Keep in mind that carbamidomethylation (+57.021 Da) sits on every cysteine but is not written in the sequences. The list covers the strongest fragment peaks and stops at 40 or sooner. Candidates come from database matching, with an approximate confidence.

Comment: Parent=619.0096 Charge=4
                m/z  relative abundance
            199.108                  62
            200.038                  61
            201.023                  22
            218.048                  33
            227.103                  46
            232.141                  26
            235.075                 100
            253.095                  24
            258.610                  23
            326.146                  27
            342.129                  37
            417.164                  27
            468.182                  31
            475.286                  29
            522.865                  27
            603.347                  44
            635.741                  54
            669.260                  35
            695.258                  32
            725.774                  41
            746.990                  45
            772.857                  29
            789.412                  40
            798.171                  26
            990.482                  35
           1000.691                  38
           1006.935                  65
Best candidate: SM(ox)PEDESHTSHDNSNADQNTLK
Estimated probability: 0.90
Molecular formula: C96H149N31O44S
Theoretical neutral mass: 2472.0095 Da
Error: -0.1 ppm
Intensity explained: 43%
Backbone bonds with an ion: 7 of 21
Interpreted peaks:
ion	m/z
y4	475.286
y5	603.347
y7	789.412
y9	990.482
y14 2+	772.857
y18 2+	1006.935
y20 3+	746.990
b2	235.075
internal SHT	326.146
internal PED	342.129

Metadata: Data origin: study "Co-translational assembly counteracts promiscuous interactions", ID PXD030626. Species of origin: Saccharomyces cerevisiae. For digestion, trypsin was used. For these measurements the instrument was Orbitrap Fusion Lumos. Where isotope peaks gave a fragment's charge, it was converted to its singly charged m/z.